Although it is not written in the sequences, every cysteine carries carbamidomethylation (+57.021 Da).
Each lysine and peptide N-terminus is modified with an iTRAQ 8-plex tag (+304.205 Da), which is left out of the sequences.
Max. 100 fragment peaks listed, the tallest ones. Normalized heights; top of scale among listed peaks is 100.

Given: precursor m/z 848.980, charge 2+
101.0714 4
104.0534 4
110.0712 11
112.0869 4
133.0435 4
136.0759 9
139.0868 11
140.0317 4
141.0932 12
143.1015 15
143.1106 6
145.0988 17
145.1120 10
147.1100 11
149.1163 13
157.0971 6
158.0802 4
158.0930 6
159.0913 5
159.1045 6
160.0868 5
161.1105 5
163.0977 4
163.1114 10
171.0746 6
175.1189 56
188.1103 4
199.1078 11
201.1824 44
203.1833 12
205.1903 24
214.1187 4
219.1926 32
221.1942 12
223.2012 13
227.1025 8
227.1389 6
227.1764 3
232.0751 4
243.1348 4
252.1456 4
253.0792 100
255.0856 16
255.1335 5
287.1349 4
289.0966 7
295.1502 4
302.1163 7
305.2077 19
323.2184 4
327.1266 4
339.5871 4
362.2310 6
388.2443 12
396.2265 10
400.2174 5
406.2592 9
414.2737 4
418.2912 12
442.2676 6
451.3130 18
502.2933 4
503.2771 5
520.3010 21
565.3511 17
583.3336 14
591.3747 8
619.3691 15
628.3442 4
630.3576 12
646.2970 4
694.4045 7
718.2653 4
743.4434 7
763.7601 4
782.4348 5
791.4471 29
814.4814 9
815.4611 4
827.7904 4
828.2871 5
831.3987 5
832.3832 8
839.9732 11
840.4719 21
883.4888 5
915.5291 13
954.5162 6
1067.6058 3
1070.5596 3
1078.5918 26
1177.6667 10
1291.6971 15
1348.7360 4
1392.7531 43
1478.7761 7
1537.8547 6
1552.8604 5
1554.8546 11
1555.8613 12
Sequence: TNVYTAIGGVLER
Probability: 99%
Formula: C68[13C]7H125N20[15N]O23
Backbone bonds with an ion: 8 of 12
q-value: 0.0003
From protein: DUF7802 domain-containing protein (C7M84_011949, A0A423T0L7)
Measured neutral mass: 1695.945 Da
Order not shown by the fragments: G8-E12
Matched peaks: 175.1189 [y1] | 1078.5918 [y10] | 840.4719 [prec-NH3^2+] | 520.3010 [b2] | 619.3691 [b3] | 1291.6971 [y12] | 915.5291 [y9] | 630.3576 [y6] | 839.9732 [prec-H2O^2+] | 1177.6667 [y11] | 136.0759 [Y immonium] | 814.4814 [y8] | 406.2592 [b1] | 591.3747 [a3] | 743.4434 [y7] | 954.5162 [b6] | 158.0930 [y1-NH3] | 782.4348 [b4] | 503.2771 [b2-NH3] | 400.2174 [y3-NH3] | 883.4888 [b5] | 287.1349 [y2-NH3] | 112.0869 [R-NH3 immonium] | 502.2933 [b2-H2O] | 214.1187 [int GGV] | 1067.6058 [b7]

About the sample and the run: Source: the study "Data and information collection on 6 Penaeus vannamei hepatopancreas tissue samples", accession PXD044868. Origin (species): Penaeus vannamei. Digestion protease: trypsin. Instrument | Q Exactive HF.